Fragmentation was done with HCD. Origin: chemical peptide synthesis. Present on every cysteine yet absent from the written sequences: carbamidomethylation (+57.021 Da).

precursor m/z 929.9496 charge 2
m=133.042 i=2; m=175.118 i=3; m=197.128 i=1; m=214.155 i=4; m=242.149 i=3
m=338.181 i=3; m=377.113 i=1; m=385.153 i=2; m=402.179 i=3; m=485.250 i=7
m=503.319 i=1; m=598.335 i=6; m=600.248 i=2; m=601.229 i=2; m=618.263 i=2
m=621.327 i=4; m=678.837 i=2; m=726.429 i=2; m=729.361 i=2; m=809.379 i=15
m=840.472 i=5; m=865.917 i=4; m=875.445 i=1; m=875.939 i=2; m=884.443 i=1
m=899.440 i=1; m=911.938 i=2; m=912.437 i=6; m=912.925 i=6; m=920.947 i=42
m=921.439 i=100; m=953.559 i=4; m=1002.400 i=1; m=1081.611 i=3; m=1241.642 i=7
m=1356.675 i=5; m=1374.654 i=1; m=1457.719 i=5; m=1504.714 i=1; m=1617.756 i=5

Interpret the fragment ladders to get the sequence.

The neutral mass calculated from the precursor m/z 929.9496 and charge 2+ is 1857.885 Da.

y ladder as read from the C-terminus, with water plus a proton (19.018) as the base:
y1 175.118: +156.100 = R
y2 338.181: +163.063 = Y
y3 485.250: +147.069 = F
y4 598.335: +113.085 = L/I
y5 726.429: +128.094 = K
y6 840.472: +114.043 = N
y7 953.559: +113.087 = L/I
y8 1081.611: +128.052 = Q
y9 1241.642: +160.031 = C(+57.02)
y10 1356.675: +115.033 = D
y11 1457.719: +101.044 = T
y12 1617.756: +160.037 = C(+57.02)
Remaining mass between the last y ion and MH+: 241.14 = a gap that fits L/I + Q (order open)

The b ladder begins at 1.007 (a proton) and is read from the N-terminus:
b2 242.149: +241.142 = a gap that fits L/I + Q (order open)
b3 402.179: +160.030 = C(+57.02)
b5 618.263: +216.084 = a gap that fits D + T, or E + S (order open)
b? 1374.654: +756.391 = an unresolved gap
Taking water and the last b ion from MH+ leaves 466.23 = an unresolved gap

Combined: [gap 241.142]CTDCQLNKLFYR. These steps give only the mass of each gap. Any L could be I.

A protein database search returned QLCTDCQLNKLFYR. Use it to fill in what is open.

241.142 = QL (calculated 241.143)
Calculated mass 1857.887 Da; observed 1857.885 Da.

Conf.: very high
Peak identities: [(175.118, "y1"), (338.181, "y2"), (485.250, "y3"), (598.335, "y4"), (726.429, "y5"), (840.472, "y6"), (953.559, "y7"), (1081.611, "y8"), (1241.642, "y9"), (621.327, "y9^2+"), (1356.675, "y10"), (678.837, "y10^2+"), (1457.719, "y11"), (729.361, "y11^2+"), (1617.756, "y12"), (809.379, "y12^2+"), (865.917, "y13^2+"), (242.149, "b2"), (402.179, "b3"), (618.263, "b5"), (1374.654, "b11"), (385.153, "b3-NH3"), (600.248, "b5-H2O"), (601.229, "b5-NH3"), (1002.400, "b8-NH3"), (1504.714, "b12-NH3"), (214.155, "a2"), (920.947, "p-H2O^2+"), (921.439, "p-NH3^2+"), (377.113, "internal CTD"), (133.042, "C(cam) immonium")]